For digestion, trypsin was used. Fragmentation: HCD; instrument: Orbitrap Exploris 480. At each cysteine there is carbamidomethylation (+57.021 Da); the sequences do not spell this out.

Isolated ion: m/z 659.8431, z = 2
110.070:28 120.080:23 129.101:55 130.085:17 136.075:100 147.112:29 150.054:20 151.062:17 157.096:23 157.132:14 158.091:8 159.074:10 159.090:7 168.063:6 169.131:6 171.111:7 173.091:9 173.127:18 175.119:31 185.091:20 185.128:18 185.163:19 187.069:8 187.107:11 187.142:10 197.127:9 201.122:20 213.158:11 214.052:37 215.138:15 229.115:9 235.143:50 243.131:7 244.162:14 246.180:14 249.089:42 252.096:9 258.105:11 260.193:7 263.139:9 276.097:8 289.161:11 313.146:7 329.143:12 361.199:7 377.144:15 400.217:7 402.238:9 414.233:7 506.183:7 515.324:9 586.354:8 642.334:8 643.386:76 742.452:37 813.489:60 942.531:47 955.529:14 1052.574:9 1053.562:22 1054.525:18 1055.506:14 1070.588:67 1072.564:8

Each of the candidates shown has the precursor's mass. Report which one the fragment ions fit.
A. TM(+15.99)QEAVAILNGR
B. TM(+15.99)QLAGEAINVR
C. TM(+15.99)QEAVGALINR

C: TM(+15.99)QEAVGALINR. b and y ions with a match: 9 for A, 5 for B and 12 for C.

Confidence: confident, 99%
Peak identities:
y(1): 175.119
y(2): 289.161
y(3): 402.238
y(4): 515.324
y(5): 586.354
y(6): 643.386
y(7): 742.452
y(8): 813.489
y(9): 942.531
y(10): 1070.588
b(2): 249.089
b(3): 377.144
b(4): 506.183
y(1)-NH3: 158.091
y(10)-H2O: 1052.574
y(10)-NH3: 1053.562
b(2)-CH4SO: 185.091
b(3)-CH4SO: 313.146
int QEA: 329.143